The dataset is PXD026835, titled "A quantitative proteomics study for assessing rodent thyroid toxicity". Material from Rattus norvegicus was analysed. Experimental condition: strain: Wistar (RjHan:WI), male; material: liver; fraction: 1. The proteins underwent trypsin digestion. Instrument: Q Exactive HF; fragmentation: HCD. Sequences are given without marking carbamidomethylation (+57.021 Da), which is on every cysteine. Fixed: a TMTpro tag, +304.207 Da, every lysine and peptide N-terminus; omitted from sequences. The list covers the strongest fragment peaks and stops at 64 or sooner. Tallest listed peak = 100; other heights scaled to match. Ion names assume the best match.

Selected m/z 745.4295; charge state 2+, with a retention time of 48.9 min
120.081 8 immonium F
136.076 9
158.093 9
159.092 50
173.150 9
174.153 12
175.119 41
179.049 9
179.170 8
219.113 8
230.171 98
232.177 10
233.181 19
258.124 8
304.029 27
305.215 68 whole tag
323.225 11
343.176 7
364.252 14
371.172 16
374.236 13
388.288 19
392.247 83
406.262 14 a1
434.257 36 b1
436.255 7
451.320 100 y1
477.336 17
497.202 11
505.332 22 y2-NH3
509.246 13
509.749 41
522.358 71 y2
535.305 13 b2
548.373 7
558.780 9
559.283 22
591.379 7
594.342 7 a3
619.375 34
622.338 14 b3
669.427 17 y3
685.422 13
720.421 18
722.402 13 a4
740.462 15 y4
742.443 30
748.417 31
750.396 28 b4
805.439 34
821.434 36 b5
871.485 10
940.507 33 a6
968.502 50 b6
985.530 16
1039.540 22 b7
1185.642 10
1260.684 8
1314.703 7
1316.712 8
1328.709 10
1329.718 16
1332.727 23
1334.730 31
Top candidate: ETSQAFAK
Reliability: almost certain
Runners-up: none in contention
Monoisotopic mass: 1488.8433 Da
Intensity explained: 38%
Bonds covered: 7 of 7
Observed mass: 1488.844 Da
Stretches of unproven order: none